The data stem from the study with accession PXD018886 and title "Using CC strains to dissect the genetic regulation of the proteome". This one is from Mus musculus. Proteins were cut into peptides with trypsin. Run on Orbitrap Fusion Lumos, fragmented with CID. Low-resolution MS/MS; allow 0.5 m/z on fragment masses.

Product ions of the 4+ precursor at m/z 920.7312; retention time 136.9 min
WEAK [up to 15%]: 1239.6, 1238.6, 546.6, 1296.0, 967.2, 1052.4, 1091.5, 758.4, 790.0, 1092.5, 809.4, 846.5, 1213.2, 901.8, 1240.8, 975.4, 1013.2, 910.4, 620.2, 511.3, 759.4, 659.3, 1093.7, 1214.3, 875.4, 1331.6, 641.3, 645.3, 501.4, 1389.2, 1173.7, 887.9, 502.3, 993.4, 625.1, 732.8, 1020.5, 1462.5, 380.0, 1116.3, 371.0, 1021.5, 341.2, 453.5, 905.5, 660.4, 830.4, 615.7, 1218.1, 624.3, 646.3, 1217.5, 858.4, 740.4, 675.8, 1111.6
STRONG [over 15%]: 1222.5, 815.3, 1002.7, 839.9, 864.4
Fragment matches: 645.3 y5; 910.4 y16(2+); 501.4 b3 +[+229.1629]-DGV; 659.3 b5 +GT; 905.5 b7 +VF; 1020.5 b8 +D; 1091.5 b9 +A; 1238.6 b10 +F; 839.9 b14(2+); 1052.4 b18(2+); 1331.6 y12-NH3; 641.3 b5-H2O; 758.4 y6 or b6; 646.3 y5 iso1; 660.4 b5 iso1; 1021.5 b8 iso1; 1092.5 b9 iso1
Candidate: [+229.1629]-DGVGTVFDAFPDQVAIQLNDTHPALAIPELMR [fairly high]
Theoretical neutral mass: 3678.8919 Da
Intensity explained: 21%
Backbone bonds with an ion: 10 of 31
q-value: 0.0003
Protein match: Alpha-1,4 glucan phosphorylase (Pygl, Q91WP9)
Position in protein: 321-352
Taxon: Mus musculus
Neutral mass: 3678.896 Da